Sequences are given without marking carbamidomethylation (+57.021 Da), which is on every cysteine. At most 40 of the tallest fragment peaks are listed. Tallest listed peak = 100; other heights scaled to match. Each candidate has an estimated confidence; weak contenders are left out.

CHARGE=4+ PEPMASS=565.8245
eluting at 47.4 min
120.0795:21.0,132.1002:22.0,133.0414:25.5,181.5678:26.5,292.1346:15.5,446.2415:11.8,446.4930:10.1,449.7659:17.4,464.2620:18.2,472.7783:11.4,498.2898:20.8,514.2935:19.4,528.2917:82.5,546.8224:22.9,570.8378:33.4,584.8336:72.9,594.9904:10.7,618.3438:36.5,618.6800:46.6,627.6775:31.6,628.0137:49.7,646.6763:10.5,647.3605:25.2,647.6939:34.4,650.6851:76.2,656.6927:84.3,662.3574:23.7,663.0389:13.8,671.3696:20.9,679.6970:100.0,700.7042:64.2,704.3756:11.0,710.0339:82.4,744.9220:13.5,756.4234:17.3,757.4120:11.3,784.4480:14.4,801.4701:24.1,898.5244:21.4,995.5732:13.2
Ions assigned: 801.4701 y6; 898.5244 y7 +P; 449.7659 y7^2+; 995.5732 y8 +P; 498.2898 y8^2+; 546.8224 y9^2+ +P; 464.2620 b8^2+; 528.2917 b9^2+ +Q; 584.8336 b10^2+ +L; 784.4480 y6-NH3; 756.4234 b6-NH3
Peptide call: SRRPYLPGQLPPPPLYRPR
Estimated confidence: very likely
Also possible: none in contention
Elemental formula: C105H166N32O24; Monoisotopic mass: 2259.2753 Da; Precursor mass error: -2.8 ppm; Explained intensity: 26%; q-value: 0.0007; Taxon: Homo sapiens; Measured neutral mass: 2259.269 Da; Residues the ladder does not order: S1-G8, P14-R19

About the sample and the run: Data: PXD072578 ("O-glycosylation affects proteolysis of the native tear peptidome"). organism=Homo sapiens. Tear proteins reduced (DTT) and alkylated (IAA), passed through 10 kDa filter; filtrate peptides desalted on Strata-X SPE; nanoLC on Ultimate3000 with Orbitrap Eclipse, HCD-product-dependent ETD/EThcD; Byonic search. Sample details: material: tear fluid; extract: endogenous peptides (10 kDa filtrate). The experiment did not involve protease digestion of the sample. Setup: Orbitrap Eclipse, HCD.